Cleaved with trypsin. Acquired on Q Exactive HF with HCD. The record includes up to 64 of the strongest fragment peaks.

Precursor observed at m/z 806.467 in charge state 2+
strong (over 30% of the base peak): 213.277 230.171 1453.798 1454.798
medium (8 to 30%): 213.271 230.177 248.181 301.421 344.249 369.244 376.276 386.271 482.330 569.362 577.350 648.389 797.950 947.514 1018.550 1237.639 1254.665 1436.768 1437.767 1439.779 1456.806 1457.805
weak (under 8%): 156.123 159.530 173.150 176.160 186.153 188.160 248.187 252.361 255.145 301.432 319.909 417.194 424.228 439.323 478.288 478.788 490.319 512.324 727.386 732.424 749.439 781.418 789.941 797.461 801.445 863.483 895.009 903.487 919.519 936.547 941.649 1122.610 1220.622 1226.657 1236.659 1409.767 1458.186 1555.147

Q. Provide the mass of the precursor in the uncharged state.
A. It is 1610.919 Da, since (m/z − 1.00728) × 2 gives that value.

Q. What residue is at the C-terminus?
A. K, that is, lysine.

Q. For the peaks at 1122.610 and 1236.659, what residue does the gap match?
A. A difference of 114.049 is observed; it matches asparagine (N), residue mass 114.043.

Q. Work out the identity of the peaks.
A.
- intact tag, 230.171
- b1, 386.271
- precursor-NH3++, 797.950
- y1, 376.276
- b3-NH3, 569.362
- b7-NH3, 1018.550
- y3, 577.350
- y4, 648.389
- b2-NH3, 482.330
- b6-NH3, 947.514
- b8, 1122.610
- b4-NH3, 732.424
- b9, 1236.659
- y2, 490.319
- y9, 1226.657
- precursor-H2O++, 797.461

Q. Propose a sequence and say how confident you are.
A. (+229.16)-RLSYNTASNK(+229.16)
Posterior probability: 99%

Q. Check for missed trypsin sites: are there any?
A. Missed sites: 1, after R1.

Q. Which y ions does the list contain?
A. y1, y2, y3, y4 and y9.

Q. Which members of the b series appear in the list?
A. b1, b8 and b9.